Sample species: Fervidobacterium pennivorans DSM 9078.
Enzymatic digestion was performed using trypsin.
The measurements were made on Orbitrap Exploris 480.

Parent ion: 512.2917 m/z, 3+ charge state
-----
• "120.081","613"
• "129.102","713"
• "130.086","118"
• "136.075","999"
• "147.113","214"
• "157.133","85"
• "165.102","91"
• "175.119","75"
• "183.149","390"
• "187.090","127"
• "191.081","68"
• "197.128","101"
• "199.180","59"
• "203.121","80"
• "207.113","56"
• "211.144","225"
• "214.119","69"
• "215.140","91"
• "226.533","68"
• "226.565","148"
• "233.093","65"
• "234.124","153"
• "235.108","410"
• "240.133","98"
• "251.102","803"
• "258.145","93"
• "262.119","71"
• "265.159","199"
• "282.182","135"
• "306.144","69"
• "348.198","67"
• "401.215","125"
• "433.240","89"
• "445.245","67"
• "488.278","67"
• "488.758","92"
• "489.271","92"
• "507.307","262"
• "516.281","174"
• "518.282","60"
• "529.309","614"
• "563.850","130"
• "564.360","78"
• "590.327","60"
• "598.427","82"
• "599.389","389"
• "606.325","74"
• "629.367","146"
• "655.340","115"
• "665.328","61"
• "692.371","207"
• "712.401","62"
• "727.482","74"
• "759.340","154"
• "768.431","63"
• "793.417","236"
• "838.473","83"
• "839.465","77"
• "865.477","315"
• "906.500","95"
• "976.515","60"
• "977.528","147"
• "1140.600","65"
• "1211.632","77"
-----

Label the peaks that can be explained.
y_1+ +K: 147.11
y_4+ +PER: 529.31
y_4++: 265.16
y_5+ +Y: 692.37
y_6+ +T: 793.42
y_7+ +L: 906.50
y_8+ +A: 977.53
y_8++: 489.27
y_9+ +Y: 1140.60
y_10+ +A: 1211.63
y_10++: 606.33
b_2+ +IP: 211.14
b_6+: 629.37
y_1-H2O+: 129.10
y_1-NH3+: 130.09
y_7-NH3++: 445.25
a_2+: 183.15
int(PIA): 282.18
int(AYA): 306.14
int(PIAYA): 516.28
imm Y: 136.08

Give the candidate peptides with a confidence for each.
IPIAYALTYPERK
Reliability: very strong
Other possibilities: none

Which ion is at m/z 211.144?
For m/z 211.144, the assignment is b_2+: the first 2 residues (IP), charge 1+.

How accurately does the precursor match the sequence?
Error -1.5 ppm vs. calculated m/z 512.2924.

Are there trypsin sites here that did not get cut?
Yes, 1: after R12.